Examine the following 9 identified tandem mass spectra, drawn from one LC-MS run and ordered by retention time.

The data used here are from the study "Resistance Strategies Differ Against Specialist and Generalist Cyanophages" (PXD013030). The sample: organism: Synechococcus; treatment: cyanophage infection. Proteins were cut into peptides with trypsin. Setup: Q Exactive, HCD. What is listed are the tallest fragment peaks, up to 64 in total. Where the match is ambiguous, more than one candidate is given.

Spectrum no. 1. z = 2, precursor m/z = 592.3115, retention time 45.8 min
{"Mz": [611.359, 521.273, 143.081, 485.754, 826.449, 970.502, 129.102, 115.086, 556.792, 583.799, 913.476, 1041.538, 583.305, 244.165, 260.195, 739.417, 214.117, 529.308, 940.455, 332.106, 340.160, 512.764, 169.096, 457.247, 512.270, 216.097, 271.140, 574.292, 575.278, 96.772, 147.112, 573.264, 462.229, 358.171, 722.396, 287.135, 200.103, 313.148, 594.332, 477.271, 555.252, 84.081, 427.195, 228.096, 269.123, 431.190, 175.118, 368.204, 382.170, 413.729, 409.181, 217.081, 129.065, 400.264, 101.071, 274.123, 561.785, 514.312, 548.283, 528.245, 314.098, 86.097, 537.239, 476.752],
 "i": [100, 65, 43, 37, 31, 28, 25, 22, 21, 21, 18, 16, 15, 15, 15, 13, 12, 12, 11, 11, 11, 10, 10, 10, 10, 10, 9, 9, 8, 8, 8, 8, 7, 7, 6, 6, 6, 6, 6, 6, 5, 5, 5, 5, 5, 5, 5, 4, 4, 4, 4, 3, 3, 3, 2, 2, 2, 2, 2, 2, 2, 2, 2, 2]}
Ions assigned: 147.112 y1 +K; 244.165 y2 +P; 400.264 y3 +R; 514.312 y4 +N; 611.359 y5 +P; 739.417 y6 +Q; 826.449 y7 +S; 413.729 y7++; 913.476 y8 +S; 457.247 y8++; 970.502 y9 +G; 485.754 y9++; 1041.538 y10 +A; 521.273 y10++; 556.792 y11++ +A; 143.081 b2 +AA; 214.117 b3 +A; 271.140 b4 +G; 358.171 b5 +S; 573.264 b7 +SQ; 940.455 b10 +PNR; 129.102 y1-H2O; 594.332 y5-NH3; 722.396 y6-NH3; 476.752 y9-H2O++; 512.270 y10-H2O++; 512.764 y10-NH3++; 548.283 y11-NH3++; 340.160 b5-H2O; 427.195 b6-H2O; 555.252 b7-H2O; 115.086 a2; 583.305 parent-H2O++; 583.799 parent-NH3++; 129.065 int AG; 200.103 int AAG; 216.097 int SQ; 287.135 int AAGS; 313.148 int SQP; 368.204 int PNR; 84.081 imm(K-NH3); 101.071 imm(Q)
ID: AAAGSSQPNRPK, almost certain
Formula: C48H82N18O17
Neutral mass: 1182.608 Da
Residues whose order the peaks leave open: none

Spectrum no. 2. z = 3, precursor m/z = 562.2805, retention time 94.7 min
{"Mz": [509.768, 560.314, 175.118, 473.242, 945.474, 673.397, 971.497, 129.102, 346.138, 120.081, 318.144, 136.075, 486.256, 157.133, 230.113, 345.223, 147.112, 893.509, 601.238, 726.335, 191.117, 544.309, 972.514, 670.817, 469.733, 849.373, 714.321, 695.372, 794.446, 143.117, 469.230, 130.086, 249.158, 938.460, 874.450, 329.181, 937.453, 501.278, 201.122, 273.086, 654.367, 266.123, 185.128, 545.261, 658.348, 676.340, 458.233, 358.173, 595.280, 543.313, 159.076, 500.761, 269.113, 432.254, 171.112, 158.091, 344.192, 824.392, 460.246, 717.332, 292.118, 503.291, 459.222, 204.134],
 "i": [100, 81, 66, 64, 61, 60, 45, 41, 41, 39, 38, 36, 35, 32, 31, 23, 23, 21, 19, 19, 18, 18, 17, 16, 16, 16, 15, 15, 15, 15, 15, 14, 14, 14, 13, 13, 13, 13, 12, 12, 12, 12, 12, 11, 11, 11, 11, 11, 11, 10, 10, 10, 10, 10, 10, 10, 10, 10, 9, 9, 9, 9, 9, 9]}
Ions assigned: 175.118 y1 +R; 654.367 y5; 874.450 y7 +GY; 971.497 y8 +P; 486.256 y8++; 266.123 b2 +HQ; 601.238 b5 +STM(+15.99); 714.321 b6 +I; 158.091 y1-NH3; 292.118 b5-H2O++; 136.075 imm(Y)
ID: HQSTM(+15.99)IPGYTHLQR, highly likely
Formula: C72H113N23O22S
Neutral mass: 1683.820 Da
Residues whose order the peaks leave open: H1-Q2, S3-M5, G8-Y9, T10-Q13

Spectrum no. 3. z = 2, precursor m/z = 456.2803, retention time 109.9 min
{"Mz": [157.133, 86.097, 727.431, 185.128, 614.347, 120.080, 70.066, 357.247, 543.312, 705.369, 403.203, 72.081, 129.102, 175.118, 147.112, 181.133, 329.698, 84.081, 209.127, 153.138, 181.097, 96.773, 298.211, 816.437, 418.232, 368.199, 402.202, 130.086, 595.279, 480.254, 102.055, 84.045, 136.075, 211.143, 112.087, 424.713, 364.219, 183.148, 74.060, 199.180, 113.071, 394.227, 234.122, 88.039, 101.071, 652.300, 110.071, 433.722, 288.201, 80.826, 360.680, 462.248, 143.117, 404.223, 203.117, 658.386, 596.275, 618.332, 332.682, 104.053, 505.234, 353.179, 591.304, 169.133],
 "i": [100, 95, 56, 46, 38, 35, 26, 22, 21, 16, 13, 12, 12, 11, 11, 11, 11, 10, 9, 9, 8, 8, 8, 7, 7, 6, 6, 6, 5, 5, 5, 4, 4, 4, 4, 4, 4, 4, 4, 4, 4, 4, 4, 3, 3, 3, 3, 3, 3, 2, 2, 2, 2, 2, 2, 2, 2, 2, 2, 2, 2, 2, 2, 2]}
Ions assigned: 147.112 y1 +K; 357.247 y3 +PI; 543.312 y5 +GE; 614.347 y6 +A; 727.431 y7 +L; 364.219 y7++; 185.128 b2 +AI; 298.211 b3 +L; 129.102 y1-H2O; 130.086 y1-NH3; 157.133 a2; 183.148 int PI-CO; 211.143 int PI; 70.066 imm(P); 84.045 imm(E-H2O); 84.081 imm(K-NH3); 86.097 imm(L/I); 102.055 imm(E)
ID: AILAGEPIK, almost certain
Formula: C42H74N10O12
Neutral mass: 910.546 Da
Residues whose order the peaks leave open: A1-I2, G5-E6, P7-I8

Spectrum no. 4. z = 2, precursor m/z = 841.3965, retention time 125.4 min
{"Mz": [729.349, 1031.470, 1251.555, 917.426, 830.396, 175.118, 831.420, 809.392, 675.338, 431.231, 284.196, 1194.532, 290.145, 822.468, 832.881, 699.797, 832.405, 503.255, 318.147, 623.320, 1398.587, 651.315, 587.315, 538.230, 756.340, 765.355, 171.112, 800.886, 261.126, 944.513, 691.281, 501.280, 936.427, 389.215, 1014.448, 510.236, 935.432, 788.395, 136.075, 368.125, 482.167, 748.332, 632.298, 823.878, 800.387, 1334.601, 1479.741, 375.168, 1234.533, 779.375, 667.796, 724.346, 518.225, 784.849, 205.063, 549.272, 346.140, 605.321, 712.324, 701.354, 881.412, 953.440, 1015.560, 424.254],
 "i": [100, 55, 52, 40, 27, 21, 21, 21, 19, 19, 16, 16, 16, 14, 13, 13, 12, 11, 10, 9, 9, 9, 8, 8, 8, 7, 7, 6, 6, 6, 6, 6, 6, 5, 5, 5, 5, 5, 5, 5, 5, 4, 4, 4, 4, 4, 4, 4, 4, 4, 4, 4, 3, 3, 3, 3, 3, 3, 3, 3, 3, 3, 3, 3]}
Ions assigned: 175.118 y1 +R; 290.145 y2 +D; 389.215 y3 +V; 503.255 y4 +N; 632.298 y5 +E; 729.349 y6 +P; 830.396 y7 +T; 917.426 y8 +S; 1031.470 y9 +N; 1194.532 y10 +Y; 1251.555 y11 +G; 1398.587 y12 +M(+15.99); 699.797 y12++; 756.340 y13++ +L; 784.849 y14++ +G; 171.112 b2 +IG; 284.196 b3 +L; 431.231 b4 +M(+15.99); 651.315 b6 +GY; 765.355 b7 +N; 953.440 b9 +ST; 712.324 y6-NH3; 1014.448 y9-NH3; 1234.533 y11-NH3; 667.796 y12-CH4SO++; 691.281 y12-NH3++; 724.346 y13-CH4SO++; 424.254 b5-CH4SO; 587.315 b6-CH4SO; 701.354 b7-CH4SO; 748.332 b7-NH3; 788.395 b8-CH4SO; 935.432 b9-H2O; 623.320 a6; 809.392 parent-CH4SO++; 832.881 parent-NH3++; 205.063 int M(+15.99)G; 261.126 int LM(+15.99); 318.147 int GLM(+15.99); 368.125 int M(+15.99)GY; 375.168 int GLM(+15.99)G; 482.167 int M(+15.99)GYN; 136.075 imm(Y); 936.427 b9-H2O isotope
ID: IGLM(+15.99)GYNSTPENVDR, almost certain
Formula: C70H112N20O26S
Neutral mass: 1680.778 Da
Residues whose order the peaks leave open: none

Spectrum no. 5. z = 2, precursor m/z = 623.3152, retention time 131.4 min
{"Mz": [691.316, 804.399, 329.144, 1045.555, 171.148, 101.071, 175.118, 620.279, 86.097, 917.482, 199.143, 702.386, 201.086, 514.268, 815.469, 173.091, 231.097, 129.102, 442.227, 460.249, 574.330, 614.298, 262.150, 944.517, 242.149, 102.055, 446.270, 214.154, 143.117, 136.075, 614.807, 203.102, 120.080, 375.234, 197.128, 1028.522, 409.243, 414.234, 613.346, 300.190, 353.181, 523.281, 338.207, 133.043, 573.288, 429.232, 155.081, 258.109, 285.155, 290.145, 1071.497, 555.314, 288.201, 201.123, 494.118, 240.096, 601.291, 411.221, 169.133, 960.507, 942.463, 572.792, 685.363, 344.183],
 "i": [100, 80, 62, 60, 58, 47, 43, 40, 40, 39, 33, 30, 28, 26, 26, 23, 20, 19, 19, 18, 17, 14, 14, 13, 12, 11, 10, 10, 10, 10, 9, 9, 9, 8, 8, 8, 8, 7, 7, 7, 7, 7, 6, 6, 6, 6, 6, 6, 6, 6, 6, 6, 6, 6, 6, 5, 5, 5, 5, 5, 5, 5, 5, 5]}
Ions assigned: 175.118 y1 +R; 290.145 y2 +D; 460.249 y4 +GL; 620.279 y5 +C(+57.02); 691.316 y6 +A; 804.399 y7 +L; 917.482 y8 +L; 201.086 b2 +AE; 329.144 b3 +Q; 442.227 b4 +L; 555.314 b5 +L; 1028.522 y9-NH3; 514.268 y9-H2O++; 173.091 a2; 414.234 a4; 214.154 int QL-CO; 240.096 int EQ-H2O; 242.149 int QL; 258.109 int EQ; 86.097 imm(L/I); 101.071 imm(Q); 102.055 imm(E); 133.043 imm(C(cam))
ID: AEQLLAC(+57.02)GLDR, almost certain
Formula: C51H88N16O18S
Neutral mass: 1244.616 Da
Residues whose order the peaks leave open: A1-E2, G8-L9
Looks chimeric with: VVTELQQAISR, charge 2, m/z 622.35; its peaks: 199.143 b2; 262.150 y2; 300.190 b3; 375.234 y3; 429.232 b4; 446.270 y4; 574.330 y5; 702.386 y6; 815.469 y7; 944.517 y8; 1045.555 y9

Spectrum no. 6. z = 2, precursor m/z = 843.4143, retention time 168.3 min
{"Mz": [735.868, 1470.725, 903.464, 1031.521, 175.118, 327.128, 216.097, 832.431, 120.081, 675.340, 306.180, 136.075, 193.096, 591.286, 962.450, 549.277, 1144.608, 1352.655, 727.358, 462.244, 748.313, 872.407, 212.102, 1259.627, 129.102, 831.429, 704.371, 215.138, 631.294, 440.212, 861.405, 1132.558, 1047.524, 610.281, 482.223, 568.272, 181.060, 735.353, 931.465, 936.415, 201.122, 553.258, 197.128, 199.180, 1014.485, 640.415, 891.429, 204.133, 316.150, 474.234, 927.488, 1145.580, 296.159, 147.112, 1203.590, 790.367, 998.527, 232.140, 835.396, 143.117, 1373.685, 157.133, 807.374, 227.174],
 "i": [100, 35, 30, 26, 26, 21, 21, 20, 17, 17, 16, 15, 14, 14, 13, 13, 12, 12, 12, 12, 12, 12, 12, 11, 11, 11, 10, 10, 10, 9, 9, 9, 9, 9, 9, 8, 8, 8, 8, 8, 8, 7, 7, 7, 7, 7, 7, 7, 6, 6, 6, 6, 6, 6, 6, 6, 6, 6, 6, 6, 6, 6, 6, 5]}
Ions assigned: 175.118 y1 +R; 462.244 y3 +TW; 591.286 y4 +E; 704.371 y5 +I; 832.431 y6 +Q; 903.464 y7 +A; 1031.521 y8 +Q; 1144.608 y9 +L; 1259.627 y10 +D; 1373.685 y11 +N; 1470.725 y12 +P; 735.868 y12++; 216.097 b2 +SQ; 727.358 y12-NH3++; 212.102 int PN; 327.128 int PND; 440.212 int PNDL; 568.272 int PNDLQ
ID: SQPNDLQAQIETWR, almost certain
Formula: C72H112N22O25
Neutral mass: 1684.814 Da
Residues whose order the peaks leave open: S1-Q2, T12-W13

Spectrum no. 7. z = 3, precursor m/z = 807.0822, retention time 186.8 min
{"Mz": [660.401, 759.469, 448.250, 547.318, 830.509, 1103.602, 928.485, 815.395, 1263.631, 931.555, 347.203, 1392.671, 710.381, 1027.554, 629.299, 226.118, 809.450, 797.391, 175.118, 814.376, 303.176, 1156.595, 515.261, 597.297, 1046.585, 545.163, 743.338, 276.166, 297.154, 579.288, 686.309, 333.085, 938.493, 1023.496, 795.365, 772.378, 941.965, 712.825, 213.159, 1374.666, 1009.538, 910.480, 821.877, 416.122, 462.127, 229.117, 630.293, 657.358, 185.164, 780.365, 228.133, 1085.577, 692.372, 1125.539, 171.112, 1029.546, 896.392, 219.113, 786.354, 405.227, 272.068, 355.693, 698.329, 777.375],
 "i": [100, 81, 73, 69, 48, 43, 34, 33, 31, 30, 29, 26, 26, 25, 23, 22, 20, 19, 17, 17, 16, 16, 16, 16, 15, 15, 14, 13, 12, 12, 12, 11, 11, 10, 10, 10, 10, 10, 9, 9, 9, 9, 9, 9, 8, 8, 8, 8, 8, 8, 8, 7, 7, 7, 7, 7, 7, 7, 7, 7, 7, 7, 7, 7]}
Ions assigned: 175.118 y1 +R; 276.166 y2 +T; 347.203 y3 +A; 448.250 y4 +T; 547.318 y5 +V; 660.401 y6 +L; 759.469 y7 +V; 830.509 y8 +A; 931.555 y9 +T; 1046.585 y10 +D; 1103.602 y11 +G; 1263.631 y12 +C(+57.02); 1392.671 y13 +E; 219.113 b2 +FA; 515.261 b5 +PQA; 629.299 b7 +GG; 815.395 b9 +SV; 928.485 b10 +L; 1027.554 b11 +V; 1156.595 b12 +E; 1029.546 y10-NH3; 1374.666 y13-H2O; 698.329 b8-H2O; 797.391 b9-H2O; 910.480 b10-H2O; 1009.538 b11-H2O; 171.112 int AV; 185.164 int VL-CO; 213.159 int VL; 226.118 int PQ; 229.117 int VE; 297.154 int APQ; 333.085 int C(+57.02)GD; 462.127 int EC(+57.02)GD
ID: FAPQAGGSVLVEC(+57.02)GDTAVLVTATR, almost certain
Formula: C104H171N29O35S
Neutral mass: 2418.225 Da
Residues whose order the peaks leave open: F1-A2, P3-A5, S8-V9

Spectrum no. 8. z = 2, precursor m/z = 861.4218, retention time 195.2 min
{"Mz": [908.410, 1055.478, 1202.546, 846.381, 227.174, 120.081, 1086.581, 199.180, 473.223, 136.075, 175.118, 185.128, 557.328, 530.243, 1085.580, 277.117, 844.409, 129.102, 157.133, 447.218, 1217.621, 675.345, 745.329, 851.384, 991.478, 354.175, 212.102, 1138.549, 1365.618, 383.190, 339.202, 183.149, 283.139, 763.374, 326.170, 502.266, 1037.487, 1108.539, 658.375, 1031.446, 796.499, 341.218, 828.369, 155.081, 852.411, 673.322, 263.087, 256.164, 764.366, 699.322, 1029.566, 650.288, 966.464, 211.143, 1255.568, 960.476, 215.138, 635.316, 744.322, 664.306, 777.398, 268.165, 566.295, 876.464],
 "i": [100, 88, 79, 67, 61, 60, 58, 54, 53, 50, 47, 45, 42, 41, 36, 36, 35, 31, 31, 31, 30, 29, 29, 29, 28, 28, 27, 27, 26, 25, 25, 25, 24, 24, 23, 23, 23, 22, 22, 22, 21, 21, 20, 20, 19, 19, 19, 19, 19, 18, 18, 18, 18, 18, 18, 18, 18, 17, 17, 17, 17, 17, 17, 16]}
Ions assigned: 447.218 y5; 966.464 y9; 1108.539 y11 +AA; 1255.568 y12 +M(+15.99); 212.102 b2 +NP; 283.139 b3 +A; 354.175 b4 +A; 129.102 y1-H2O; 675.345 y7-H2O; 852.411 parent-H2O++; 120.081 imm(F)
ID: NPAALM(+15.99)AASWFVAGDGK, almost certain
Formula: C77H116N20O23S
Neutral mass: 1720.829 Da
Residues whose order the peaks leave open: N1-P2, S9-V12, A13-K17

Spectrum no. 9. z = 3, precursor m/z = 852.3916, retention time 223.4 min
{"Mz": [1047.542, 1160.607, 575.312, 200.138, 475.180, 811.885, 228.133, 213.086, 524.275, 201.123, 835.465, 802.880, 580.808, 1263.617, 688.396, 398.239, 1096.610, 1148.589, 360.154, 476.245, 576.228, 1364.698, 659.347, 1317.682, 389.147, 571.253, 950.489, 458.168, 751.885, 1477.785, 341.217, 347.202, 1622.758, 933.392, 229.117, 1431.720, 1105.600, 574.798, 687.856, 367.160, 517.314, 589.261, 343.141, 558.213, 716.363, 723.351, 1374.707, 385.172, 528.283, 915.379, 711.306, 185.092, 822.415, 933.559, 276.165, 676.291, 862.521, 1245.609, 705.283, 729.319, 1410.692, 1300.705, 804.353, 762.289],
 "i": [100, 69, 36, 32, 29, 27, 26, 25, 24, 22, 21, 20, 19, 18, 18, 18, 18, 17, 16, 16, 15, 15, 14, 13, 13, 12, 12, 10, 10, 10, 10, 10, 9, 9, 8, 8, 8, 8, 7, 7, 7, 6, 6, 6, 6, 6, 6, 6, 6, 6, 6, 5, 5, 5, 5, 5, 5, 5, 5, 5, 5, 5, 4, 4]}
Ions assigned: 276.165 y2 +TR; 347.202 y3 +A; 476.245 y4 +E; 575.312 y5 +V; 688.396 y6 +I; 835.465 y7 +F; 950.489 y8 +D; 1047.542 y9 +P; 524.275 y9++; 1148.589 y10 +T; 574.798 y10++; 1263.617 y11 +D; 1410.692 y12 +F; 1622.758 y14 +PD; 811.885 y14++; 229.117 b2 +DI; 389.147 b3 +C(+57.02); 589.261 b5 +SL; 676.291 b6 +S; 804.353 b8 +AG; 933.392 b9 +E; 1245.609 y11-H2O; 802.880 y14-H2O++; 458.168 b4-H2O; 571.253 b5-H2O; 729.319 b7-H2O; 915.379 b9-H2O; 201.123 a2; 185.092 int PD-CO; 213.086 int PD; 360.154 int PDF; 475.180 int PDFD; 576.228 int PDFDT
ID: DIC(+57.02)SLSAGEPDFDTPDFIVEATR, almost certain
Formula: C110H167N27O41S
Neutral mass: 2554.153 Da
Residues whose order the peaks leave open: D1-I2, S4-L5, A7-G8, P10-D11, T22-R23